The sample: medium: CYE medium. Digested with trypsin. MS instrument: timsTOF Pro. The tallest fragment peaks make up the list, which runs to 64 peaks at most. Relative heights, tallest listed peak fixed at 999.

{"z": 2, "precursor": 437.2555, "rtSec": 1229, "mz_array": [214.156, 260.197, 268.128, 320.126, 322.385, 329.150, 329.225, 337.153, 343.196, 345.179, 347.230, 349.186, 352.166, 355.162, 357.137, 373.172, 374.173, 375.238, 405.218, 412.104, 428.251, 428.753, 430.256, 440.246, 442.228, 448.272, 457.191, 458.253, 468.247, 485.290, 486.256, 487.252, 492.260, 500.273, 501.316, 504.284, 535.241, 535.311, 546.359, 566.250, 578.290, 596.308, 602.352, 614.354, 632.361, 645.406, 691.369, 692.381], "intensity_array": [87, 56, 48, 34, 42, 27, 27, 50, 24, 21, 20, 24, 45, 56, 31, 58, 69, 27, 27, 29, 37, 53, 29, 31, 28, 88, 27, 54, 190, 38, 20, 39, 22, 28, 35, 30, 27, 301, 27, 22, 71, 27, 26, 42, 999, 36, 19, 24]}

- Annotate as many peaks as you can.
  260.197 y2 | 347.230 y3 | 448.272 y4 | 535.311 y5 | 632.361 y6 | 614.354 y6-18 | 596.308 b6-18 | 214.156 a2 | 428.251 parent-18(2+) | 373.172 int(PSTS) | 486.256 int(PSTSI)

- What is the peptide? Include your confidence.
  QIPSTSIK
Conf.: almost certain

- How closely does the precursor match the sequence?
  -0.3 ppm, based on a calculated m/z of 437.2556.

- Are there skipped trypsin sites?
  None.